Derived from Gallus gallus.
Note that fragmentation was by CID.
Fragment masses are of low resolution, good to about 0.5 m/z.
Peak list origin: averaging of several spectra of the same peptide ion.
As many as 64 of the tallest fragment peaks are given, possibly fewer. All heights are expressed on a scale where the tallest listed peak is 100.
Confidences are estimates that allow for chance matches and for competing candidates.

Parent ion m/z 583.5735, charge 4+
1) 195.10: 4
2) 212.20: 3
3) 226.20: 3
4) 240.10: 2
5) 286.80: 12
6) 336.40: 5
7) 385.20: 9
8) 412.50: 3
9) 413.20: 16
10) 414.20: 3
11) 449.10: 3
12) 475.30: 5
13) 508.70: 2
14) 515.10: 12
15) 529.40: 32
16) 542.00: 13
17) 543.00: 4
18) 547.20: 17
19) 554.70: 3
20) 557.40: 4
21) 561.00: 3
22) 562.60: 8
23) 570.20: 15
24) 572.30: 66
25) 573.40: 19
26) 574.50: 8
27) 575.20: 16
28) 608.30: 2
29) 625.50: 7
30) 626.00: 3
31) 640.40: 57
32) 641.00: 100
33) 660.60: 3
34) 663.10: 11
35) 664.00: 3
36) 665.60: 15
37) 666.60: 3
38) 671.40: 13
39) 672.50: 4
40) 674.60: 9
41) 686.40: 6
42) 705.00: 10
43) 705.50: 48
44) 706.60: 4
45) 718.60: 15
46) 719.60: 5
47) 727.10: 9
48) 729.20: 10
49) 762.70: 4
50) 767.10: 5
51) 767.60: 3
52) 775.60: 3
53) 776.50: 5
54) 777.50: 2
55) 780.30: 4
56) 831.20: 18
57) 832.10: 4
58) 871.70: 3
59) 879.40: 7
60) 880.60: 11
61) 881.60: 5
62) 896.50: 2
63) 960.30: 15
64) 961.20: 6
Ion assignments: y4 475.30; y5 572.30; y5^2+ 286.80; y6 671.40; y8 896.50; y9^2+ 542.00; y11^2+ 663.10; y12^2+ 727.10; y13^2+ 776.50; y17^2+ 960.30; y17^3+ 640.40; y19^3+ 705.50; b4 413.20; b8 780.30; b9 879.40; b12^2+ 625.50; b13^2+ 718.60; b14^2+ 767.10; b15^2+ 831.20; b16^2+ 880.60; a4 385.20; b4 isotope 414.20; y5 isotope 573.40; y6 isotope 672.50
Top hit: FAGHPAAQVKLEWPKVPSNVR, very strong, 99%
Chemical formula: C108H167N31O27 | Bond coverage: 11 of 20 | Residues whose order the peaks leave open: F1-A2, G3-H4, P5-Q8, L11-E12, S18-R21